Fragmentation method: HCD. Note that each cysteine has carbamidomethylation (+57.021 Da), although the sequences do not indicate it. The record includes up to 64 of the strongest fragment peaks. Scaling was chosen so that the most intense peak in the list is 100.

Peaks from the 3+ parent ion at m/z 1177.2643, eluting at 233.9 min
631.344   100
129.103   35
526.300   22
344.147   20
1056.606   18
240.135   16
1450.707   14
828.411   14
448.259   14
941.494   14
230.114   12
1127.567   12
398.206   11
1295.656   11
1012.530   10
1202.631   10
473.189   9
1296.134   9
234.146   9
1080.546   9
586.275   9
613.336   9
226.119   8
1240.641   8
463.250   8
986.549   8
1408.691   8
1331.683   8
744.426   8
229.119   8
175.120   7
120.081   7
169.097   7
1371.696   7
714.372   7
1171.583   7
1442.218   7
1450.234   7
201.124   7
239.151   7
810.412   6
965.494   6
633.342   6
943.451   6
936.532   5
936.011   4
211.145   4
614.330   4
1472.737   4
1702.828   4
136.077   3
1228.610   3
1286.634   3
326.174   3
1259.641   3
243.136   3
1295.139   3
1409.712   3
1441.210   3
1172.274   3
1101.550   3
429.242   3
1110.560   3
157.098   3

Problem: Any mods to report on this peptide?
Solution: Modifications to report: none.

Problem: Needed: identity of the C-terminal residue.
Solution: That is serine (S).

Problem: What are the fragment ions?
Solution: y2 +KS at 234.146, y4 +TQ at 463.250, y6 +PA at 631.344, y7 +I at 744.426, y9 +NK at 986.549, y11 +SE at 1202.631, y12 +E at 1331.683, y15 +EEL at 1702.828, y18++ +AGV at 965.494, y23++ at 1259.641, y24++ +A at 1295.139, y26++ +NI at 1408.691, b2 +ID at 229.119, b3 +D at 344.147, b5 +LE at 586.275, b6 +K at 714.372, b7 +N at 828.411, b8 +I at 941.494, b9 +A at 1012.530, b10 +D at 1127.567, b11 +L at 1240.641, b12 +M at 1371.696, b13 +T at 1472.737, b26++ at 1450.234, y6-H2O at 613.336, y24-NH3++ at 1286.634, b7-H2O at 810.412, b26-H2O++ at 1441.210, a2 at 201.124, precursor-NH3+++ at 1171.583, int. GV-CO at 129.103, int. GV at 157.098, int. PA at 169.097, int. IP at 211.145, int. TQ at 230.114, int. LE at 243.136, int. PATQ at 398.206, int. DDLE at 473.189, int. PATQK at 526.300

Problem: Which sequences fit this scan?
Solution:
* IDDLEKNIADLMTQAGVEELESENKIPATQKS, 0.98

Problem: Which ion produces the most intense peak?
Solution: At m/z 631.344 the ion is y6, which denotes the last 6 residues (PATQKS), charge 1+.

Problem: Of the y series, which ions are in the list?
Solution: y2, y4, y6, y7, y9, y11, y12, y15, y18, y23, y24 and y26.

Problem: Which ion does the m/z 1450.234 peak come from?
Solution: m/z 1450.234 represents b26++, namely the first 26 residues (IDDLEKNIADLMTQAGVEELESENKI), charge 2+.